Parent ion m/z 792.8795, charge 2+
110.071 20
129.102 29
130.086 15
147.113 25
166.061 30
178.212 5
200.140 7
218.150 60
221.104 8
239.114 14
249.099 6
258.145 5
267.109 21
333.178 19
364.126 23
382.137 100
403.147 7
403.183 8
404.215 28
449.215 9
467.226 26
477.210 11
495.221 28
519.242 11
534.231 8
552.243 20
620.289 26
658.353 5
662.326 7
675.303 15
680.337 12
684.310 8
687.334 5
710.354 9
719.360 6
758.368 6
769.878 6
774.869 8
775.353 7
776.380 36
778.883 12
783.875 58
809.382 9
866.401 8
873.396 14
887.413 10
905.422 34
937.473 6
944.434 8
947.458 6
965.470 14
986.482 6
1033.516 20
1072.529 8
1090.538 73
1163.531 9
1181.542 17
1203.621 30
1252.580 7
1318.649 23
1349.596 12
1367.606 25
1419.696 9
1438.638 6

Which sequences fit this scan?
- EFELTVFN(+0.98)RDDAK	0.99

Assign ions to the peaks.
y1-H2O+	129.102
y1-NH3+	130.086
y1+	147.113
y2-H2O+	200.140
y2+	218.150
y3+	333.178
b4+	519.242
FN(+0.98)RD internal	534.231
b5+	620.289
b11-H2O++	675.303
b11++	684.310
b6+	719.360
parent-H2O++	783.875
y8-H2O+	947.458
y8+	965.470
b10+	1252.580
b11-H2O+	1349.596
b11+	1367.606
b12+	1438.638

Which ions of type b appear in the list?
b4, b5, b6, b10, b11 and b12.

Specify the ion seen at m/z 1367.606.
Peak at m/z 1367.606, assigned b11+: the first 11 residues (EFELTVFNRDD), charge 1+.

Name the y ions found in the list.
y1, y2, y3 and y8.